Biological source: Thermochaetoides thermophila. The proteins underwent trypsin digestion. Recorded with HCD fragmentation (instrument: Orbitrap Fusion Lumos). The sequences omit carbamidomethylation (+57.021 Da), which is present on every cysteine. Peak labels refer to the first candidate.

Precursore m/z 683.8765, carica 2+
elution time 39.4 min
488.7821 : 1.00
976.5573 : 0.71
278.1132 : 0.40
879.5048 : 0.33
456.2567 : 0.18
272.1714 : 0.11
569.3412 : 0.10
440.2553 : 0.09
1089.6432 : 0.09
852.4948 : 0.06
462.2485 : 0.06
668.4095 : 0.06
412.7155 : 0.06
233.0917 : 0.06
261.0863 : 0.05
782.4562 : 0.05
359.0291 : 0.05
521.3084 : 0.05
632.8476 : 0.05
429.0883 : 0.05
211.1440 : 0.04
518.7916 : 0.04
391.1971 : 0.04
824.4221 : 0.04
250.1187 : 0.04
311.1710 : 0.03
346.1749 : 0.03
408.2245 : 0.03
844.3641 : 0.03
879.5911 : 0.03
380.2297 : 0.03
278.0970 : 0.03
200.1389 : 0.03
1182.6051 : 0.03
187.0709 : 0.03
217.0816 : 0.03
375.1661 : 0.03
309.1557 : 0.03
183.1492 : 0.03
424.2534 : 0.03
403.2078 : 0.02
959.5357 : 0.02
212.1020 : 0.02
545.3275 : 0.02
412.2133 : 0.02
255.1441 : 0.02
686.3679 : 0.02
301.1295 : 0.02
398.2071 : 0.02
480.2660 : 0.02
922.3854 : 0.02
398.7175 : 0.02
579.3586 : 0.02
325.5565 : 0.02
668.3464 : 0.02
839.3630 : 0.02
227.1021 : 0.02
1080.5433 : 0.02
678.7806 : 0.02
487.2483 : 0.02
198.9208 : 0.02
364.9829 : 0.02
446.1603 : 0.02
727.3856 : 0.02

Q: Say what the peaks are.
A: 272.17: y(2), 456.26: y(4), 569.34: y(5), 668.41: y(6), 782.46: y(7), 879.50: y(8), 440.26: y(8)(2+), 976.56: y(9), 488.78: y(9)(2+), 1089.64: y(10), 545.33: y(10)(2+), 278.11: b(2), 391.20: b(3), 255.14: y(2)-NH3, 959.54: y(9)-NH3, 480.27: y(9)-NH3(2+), 261.09: b(2)-NH3, 250.12: a(2), 183.15: internal-LP-CO, 211.14: internal-LP, 212.10: internal-PN, 309.16: internal-PPN, 311.17: internal-PNV, 408.22: internal-PPNV, 424.25: internal-PNVI, 521.31: internal-PPNVI

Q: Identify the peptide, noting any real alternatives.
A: YNLPPNVIPSPR
Certainty: 0.99

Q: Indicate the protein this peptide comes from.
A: Transcription factor regA-like protein (CTHT_0014310, G0S1P2, Chaetomium thermophilum), residues 54 to 65.

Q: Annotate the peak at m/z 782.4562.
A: mz=782.4562; ion=y(7); description=the last 7 residues (NVIPSPR), charge 1+

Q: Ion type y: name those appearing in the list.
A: y2, y4, y5, y6, y7, y8, y9 and y10.

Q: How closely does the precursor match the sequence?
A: theoretical_mz=683.8775; error=-1.5 ppm.